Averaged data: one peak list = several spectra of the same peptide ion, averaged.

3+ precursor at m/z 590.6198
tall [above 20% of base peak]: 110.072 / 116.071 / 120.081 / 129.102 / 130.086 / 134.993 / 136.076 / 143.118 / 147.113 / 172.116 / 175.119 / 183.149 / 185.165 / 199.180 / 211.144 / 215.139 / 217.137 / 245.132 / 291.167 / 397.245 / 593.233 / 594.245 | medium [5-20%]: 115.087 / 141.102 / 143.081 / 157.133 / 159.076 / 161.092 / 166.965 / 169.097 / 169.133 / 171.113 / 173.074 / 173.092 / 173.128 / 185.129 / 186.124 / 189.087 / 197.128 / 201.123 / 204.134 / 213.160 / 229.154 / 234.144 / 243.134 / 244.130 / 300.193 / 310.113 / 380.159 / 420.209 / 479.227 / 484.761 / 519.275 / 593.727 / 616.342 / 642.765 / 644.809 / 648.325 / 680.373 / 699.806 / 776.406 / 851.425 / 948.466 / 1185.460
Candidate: VPYM(ox)LVCGDKEVESGK (very high)
PTMs: oxidation on M4; Backbone bonds with an ion: 8 of 15; Protein: Threonine--tRNA ligase (thrS, P0A8M3); Protein's organism: Escherichia coli
Assignments:
- 129.102: y1-H2O
- 130.086: y1-NH3
- 136.076: imm Y
- 147.113: y1
- 169.133: a2
- 186.124: y2-H2O
- 197.128: b2
- 204.134: y2
- 291.167: y3
- 420.209: y4
- 519.275: y5
- 648.325: y6
- 948.466: y9

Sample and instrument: Sample species: Escherichia coli. The experiment used HCD for fragmentation.